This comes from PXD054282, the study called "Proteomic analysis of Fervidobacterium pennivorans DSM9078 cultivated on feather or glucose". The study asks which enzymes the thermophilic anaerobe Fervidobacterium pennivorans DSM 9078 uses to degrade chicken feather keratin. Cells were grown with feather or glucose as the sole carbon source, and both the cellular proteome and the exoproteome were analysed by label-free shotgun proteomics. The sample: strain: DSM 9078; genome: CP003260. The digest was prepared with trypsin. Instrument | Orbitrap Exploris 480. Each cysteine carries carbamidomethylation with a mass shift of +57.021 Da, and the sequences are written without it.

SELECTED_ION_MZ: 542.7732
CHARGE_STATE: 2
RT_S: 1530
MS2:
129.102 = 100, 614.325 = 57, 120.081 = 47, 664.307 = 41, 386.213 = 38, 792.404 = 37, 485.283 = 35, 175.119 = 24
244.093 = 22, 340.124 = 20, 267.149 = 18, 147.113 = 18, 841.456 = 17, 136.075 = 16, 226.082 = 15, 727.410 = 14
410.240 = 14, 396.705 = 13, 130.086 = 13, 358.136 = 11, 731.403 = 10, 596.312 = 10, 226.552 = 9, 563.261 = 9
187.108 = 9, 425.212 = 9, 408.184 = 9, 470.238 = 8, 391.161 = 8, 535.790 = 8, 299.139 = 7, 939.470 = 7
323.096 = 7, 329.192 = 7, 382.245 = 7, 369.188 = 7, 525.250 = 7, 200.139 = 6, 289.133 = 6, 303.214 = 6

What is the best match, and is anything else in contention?
  ENNIEVGPGR	99%

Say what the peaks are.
{"175.119": "y1", "226.082": "b2-H2O", "244.093": "b2", "329.192": "y3", "340.124": "b3-H2O", "358.136": "b3", "369.188": "y4-NH3", "386.213": "y4", "485.283": "y5", "596.312": "y6-H2O", "614.325": "y6", "727.410": "y7", "841.456": "y8"}